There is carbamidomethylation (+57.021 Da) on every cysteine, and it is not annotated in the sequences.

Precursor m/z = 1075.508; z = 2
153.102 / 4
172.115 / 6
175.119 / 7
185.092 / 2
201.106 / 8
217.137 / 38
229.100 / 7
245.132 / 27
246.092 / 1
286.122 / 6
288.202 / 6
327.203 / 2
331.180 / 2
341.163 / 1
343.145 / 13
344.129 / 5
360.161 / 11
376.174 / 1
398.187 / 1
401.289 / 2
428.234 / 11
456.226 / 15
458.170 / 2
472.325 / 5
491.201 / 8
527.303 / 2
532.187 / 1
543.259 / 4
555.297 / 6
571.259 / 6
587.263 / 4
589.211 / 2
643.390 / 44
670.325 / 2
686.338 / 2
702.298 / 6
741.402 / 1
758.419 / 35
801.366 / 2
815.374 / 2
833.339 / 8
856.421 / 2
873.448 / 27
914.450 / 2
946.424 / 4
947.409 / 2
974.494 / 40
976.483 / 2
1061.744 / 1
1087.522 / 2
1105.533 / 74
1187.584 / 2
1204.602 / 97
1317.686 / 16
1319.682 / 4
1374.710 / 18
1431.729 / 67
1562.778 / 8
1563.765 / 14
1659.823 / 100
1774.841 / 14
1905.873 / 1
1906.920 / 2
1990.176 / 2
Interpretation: MLMDPMGGIVMTN(+0.98)DGNAILR (prob. 99%)
Theoretical neutral mass: 2149.0040 Da | Explained intensity: 89% | Bond coverage: 17 of 19 | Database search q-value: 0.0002 | Precursor neutral mass: 2149.001 Da | Order not fixed by the main ion series: M1-L2, G15-N16
Assigned peaks:
ion	m/z
y1	175.12
y2	288.20
y3	401.29
y4	472.33
y6	643.39
y7	758.42
y8	873.45
y9	974.49
y10	1105.53
y11	1204.60
y12	1317.69
y13	1374.71
y14	1431.73
y15	1562.78
y16	1659.82
y17	1774.84
y18	1905.87
b2	245.13
b3	376.17
b4	491.20
b8	833.34
b9	946.42
y8-NH3	856.42
y10-H2O	1087.52
y11-NH3	1187.58
a2	217.14
int(PM-CO)	201.11
int(PM)	229.10
int(MGG)	246.09
int(PMG)	286.12
int(GGIV)	327.20
int(PMGG)	343.15
int(MDP)	344.13
int(LMD)	360.16
int(PMGGI)	456.23
int(PMGGIV)	555.30

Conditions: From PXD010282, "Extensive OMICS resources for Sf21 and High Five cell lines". The study's record names Spodoptera frugiperda and Trichoplusia ni. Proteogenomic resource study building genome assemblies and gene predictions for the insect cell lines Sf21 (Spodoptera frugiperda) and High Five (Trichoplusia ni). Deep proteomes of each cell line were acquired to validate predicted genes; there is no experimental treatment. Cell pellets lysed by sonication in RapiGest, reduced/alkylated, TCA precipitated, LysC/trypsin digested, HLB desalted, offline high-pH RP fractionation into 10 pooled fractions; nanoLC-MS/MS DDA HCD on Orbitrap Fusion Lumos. Conditions of this sample: strain: High Five; material: cells; extract: tryptic peptides, high pH reversed-phase prefractionated; method: MaxQuant Andromeda peak list, HCD FTMS. Digestion protease: trypsin. Processing: isotope clusters collapsed and converted to charge 1; other peaks left as measured.